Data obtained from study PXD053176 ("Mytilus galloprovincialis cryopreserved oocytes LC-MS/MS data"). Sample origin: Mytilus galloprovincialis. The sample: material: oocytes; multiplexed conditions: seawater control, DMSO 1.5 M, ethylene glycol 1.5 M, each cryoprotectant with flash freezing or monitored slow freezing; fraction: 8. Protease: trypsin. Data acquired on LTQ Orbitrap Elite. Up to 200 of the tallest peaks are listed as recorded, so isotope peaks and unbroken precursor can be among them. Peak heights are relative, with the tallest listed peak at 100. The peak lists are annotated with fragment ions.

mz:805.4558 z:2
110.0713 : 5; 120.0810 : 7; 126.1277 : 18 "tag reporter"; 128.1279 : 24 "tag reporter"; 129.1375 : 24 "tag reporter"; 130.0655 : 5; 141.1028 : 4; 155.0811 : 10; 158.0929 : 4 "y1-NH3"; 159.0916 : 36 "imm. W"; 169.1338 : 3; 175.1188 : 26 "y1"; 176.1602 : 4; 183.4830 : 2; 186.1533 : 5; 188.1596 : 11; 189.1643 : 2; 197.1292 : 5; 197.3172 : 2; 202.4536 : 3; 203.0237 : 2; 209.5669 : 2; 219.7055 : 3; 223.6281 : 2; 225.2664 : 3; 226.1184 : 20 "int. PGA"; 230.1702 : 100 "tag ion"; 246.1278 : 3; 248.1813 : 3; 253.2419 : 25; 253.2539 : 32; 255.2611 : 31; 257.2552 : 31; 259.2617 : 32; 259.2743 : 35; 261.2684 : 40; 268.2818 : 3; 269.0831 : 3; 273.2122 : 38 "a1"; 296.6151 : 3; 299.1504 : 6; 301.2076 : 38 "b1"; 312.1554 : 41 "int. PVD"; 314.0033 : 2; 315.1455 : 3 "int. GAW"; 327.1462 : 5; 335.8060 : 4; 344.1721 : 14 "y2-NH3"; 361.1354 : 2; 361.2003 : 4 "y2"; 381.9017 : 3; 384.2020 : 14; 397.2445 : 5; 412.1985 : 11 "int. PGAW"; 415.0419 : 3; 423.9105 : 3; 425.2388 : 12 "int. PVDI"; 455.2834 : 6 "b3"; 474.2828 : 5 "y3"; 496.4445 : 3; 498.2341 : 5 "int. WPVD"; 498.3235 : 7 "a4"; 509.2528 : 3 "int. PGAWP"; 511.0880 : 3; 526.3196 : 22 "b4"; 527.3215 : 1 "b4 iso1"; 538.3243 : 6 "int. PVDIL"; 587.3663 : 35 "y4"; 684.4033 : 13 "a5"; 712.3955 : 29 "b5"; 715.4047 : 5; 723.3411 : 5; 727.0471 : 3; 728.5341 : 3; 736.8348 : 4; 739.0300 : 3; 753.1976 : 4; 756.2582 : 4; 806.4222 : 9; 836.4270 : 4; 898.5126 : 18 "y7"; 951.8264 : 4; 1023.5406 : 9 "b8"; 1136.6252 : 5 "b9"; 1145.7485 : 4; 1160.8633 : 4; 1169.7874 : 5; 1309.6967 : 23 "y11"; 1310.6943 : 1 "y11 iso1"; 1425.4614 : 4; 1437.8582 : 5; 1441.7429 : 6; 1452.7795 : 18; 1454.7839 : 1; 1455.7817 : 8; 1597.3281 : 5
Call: (+229.16)-APGAWPVDILWR (99%)
Mods: a TMT 6/10/11-plex tag on the N-terminus
Calculated mass: 1608.8979 Da
Mass error: -0.6 ppm
Matched intensity: 55%
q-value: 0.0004
Source protein: Methyltransferase FkbM domain-containing protein (MGAL_10B079460, A0A8B6DT32)
Residues: 407-418
Order not fixed by the main ion series: P2-G3, P6-D8